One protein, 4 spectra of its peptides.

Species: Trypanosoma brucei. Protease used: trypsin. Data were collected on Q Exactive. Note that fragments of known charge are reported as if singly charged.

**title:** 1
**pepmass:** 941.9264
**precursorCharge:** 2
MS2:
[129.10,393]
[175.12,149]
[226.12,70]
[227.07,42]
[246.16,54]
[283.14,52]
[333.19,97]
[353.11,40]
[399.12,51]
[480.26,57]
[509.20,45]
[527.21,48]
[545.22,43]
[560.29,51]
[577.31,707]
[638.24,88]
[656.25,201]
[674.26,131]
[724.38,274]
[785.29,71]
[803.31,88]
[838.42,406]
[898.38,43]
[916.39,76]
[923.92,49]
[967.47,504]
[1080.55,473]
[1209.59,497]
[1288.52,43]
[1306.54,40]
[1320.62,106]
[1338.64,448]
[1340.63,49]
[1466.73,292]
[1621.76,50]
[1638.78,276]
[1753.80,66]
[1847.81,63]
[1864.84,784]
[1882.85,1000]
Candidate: EDGDKEELENFPFSAR
Conf.: secure
Identified fragments: 175.12 (y1), 227.07 (b2-H2O), 246.16 (y2), 333.19 (y3), 399.12 (b4-H2O), 480.26 (y4), 527.21 (b5-H2O), 545.22 (b5), 560.29 (y5-NH3), 577.31 (y5), 656.25 (b6-H2O), 674.26 (b6), 724.38 (y6), 785.29 (b7-H2O), 803.31 (b7), 838.42 (y7), 898.38 (b8-H2O), 916.39 (b8), 967.47 (y8), 1080.55 (y9), 1209.59 (y10), 1306.54 (b11), 1320.62 (y11-H2O), 1338.64 (y11), 1466.73 (y12), 1621.76 (y14-NH3), 1638.78 (y14), 1753.80 (y15), 1882.85 (precursor)

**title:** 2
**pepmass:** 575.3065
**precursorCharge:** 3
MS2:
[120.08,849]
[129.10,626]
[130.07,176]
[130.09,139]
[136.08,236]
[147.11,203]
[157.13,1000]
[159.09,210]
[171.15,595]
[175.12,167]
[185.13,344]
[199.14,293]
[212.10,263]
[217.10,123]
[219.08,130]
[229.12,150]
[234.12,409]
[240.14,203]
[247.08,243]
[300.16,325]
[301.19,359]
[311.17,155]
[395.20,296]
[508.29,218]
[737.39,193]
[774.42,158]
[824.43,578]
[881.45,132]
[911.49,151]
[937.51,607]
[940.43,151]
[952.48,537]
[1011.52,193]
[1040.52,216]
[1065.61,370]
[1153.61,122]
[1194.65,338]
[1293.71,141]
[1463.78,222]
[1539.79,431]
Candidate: ALDMVEKLSTQLYGR
Conf.: secure
Identified fragments: 136.08 (imm(Y)), 157.13 (a2), 175.12 (y1), 185.13 (b2), 219.08 (internal-DM-CO), 229.12 (internal-LD), 247.08 (internal-DM), 300.16 (b3), 395.20 (y3), 508.29 (y4), 737.39 (y6), 824.43 (y7), 937.51 (y8), 1065.61 (y9), 1194.65 (y10), 1293.71 (y11), 1539.79 (y13)

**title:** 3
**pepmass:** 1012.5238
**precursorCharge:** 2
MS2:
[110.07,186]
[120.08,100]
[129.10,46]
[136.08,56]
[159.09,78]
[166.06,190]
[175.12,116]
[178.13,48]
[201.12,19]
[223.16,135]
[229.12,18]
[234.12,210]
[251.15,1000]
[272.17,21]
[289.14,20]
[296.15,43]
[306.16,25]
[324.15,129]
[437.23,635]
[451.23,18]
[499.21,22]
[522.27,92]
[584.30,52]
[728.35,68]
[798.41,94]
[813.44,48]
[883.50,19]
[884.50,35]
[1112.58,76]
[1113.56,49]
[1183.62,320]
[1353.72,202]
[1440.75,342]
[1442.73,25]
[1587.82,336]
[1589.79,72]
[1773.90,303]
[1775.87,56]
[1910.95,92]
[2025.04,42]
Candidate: LHWFSGIANTVYIAFER
Conf.: secure
Identified fragments: 110.07 (imm(H)), 120.08 (imm(F)), 136.08 (imm(Y)), 159.09 (imm(W)), 175.12 (y1), 201.12 (internal-TV), 223.16 (a2), 251.15 (b2), 296.15 (internal-HW-CO), 324.15 (internal-HW), 437.23 (b3), 451.23 (y3), 522.27 (y4), 584.30 (b4), 728.35 (b6), 798.41 (y6), 1112.58 (y9), 1183.62 (y10), 1353.72 (y12), 1440.75 (y13), 1587.82 (y14), 1773.90 (y15), 1910.95 (y16)

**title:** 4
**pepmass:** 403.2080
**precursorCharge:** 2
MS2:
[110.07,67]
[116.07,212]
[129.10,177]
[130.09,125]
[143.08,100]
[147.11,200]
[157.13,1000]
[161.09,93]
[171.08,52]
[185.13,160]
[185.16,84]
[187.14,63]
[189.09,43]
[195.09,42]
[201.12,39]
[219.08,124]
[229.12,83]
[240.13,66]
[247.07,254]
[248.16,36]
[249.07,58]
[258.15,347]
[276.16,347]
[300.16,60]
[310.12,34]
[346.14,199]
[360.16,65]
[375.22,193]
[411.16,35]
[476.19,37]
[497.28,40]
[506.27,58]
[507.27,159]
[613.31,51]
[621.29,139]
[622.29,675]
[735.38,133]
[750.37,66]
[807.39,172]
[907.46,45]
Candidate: ALDMVEK
Conf.: secure
Identified fragments: 129.10 (y1-H2O), 130.09 (y1-NH3), 147.11 (y1), 157.13 (a2), 185.13 (b2), 201.12 (internal-LD-CO), 219.08 (internal-DM-CO), 229.12 (internal-LD), 247.07 (internal-DM), 258.15 (y2-H2O), 276.16 (y2), 300.16 (b3), 346.14 (internal-DMV), 360.16 (internal-LDM), 375.22 (y3), 506.27 (y4), 621.29 (y5)

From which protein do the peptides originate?
Sodium stibogluconate resistance protein (Tb07.27E10.660, Q57ZF5).

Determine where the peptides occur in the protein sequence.
LHWFSGIANTVYIAFER (219-235), EDGDKEELENFPFSAR (323-338), ALDMVEK (453-459), ALDMVEKLSTQLYGR (453-467).

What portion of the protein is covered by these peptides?
The covered part amounts to 48 of 498 residues (10%).